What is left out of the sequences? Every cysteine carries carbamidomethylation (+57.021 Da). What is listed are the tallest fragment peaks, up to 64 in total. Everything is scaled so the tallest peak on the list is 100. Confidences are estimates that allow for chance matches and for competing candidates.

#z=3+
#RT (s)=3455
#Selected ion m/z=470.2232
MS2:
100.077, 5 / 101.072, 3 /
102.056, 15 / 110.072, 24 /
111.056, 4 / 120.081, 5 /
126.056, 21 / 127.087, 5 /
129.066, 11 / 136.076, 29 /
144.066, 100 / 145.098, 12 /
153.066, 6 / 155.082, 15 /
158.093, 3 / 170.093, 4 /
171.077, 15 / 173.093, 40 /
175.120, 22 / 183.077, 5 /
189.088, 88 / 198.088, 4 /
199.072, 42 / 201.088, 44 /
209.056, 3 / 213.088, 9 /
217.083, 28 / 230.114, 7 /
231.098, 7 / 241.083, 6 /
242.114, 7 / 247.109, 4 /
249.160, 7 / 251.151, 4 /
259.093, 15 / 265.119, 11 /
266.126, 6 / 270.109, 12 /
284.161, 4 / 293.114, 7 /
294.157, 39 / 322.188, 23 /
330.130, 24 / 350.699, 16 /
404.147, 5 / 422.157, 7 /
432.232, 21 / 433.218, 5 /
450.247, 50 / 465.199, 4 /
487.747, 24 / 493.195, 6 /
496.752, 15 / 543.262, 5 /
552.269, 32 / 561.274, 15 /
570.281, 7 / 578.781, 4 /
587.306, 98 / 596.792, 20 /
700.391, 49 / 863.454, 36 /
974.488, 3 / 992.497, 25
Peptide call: DTAEEYLHQFR
Estimated confidence: secure
Could also be: -
PTMs: none
Formula: C62H89N17O21
Calculated monoisotopic mass: 1407.6419 Da
Error: +4.2 ppm
Share of listed intensity explained: 81%
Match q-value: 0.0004
Neutral mass: 1407.648 Da
Assignments: 101.072 -> imm. Q, 102.056 -> imm. E, 110.072 -> imm. H, 120.081 -> imm. F, 136.076 -> imm. Y, 145.098 -> int TA-CO, 155.082 -> int TA-H2O, 158.093 -> y1-NH3, 173.093 -> int TA, 175.120 -> y1, 183.077 -> int AE-H2O, 189.088 -> a2, 199.072 -> b2-H2O, 201.088 -> int AE, 217.083 -> b2, 231.098 -> int EE-CO, 241.083 -> int EE-H2O, 251.151 -> int LH, 259.093 -> int EE, 265.119 -> int EY-CO, 266.126 -> int HQ, 270.109 -> b3-H2O, 293.114 -> int EY, 294.157 -> y4++, 322.188 -> y2, 330.130 -> int AEE, 350.699 -> y5++, 404.147 -> int EEY-H2O, 422.157 -> int EEY, 432.232 -> y6++, 433.218 -> y3-NH3, 450.247 -> y3, 487.747 -> y7-H2O++, 493.195 -> int AEEY, 496.752 -> y7++, 543.262 -> int EYLH, 552.269 -> y8-H2O++, 561.274 -> y8++, 570.281 -> y4-NH3, 587.306 -> y4, 596.792 -> y9++, 700.391 -> y5, 863.454 -> y6, 974.488 -> y7-H2O, 992.497 -> y7

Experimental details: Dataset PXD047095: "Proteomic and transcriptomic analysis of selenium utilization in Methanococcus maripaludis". Sample from Methanococcus maripaludis. The study asks which genes and proteins of the methanogenic archaeon Methanococcus maripaludis respond to selenium supply. Five replicate cultures grown with selenite (culture 0) were serially passaged eight times in selenium-free medium (cultures 1 to 8), and the proteome and transcriptome of selenium-adequate and selenium-depleted cells were compared. Selenium sources and putative transporter mutants were further tested with a reporter strain. Sample conditions: strain: JJ (DSM 2067); genome: CP026606; material: cells; medium: McSe medium. Digested with trypsin. Tandem mass spectra were obtained on Q Exactive by means of HCD fragmentation.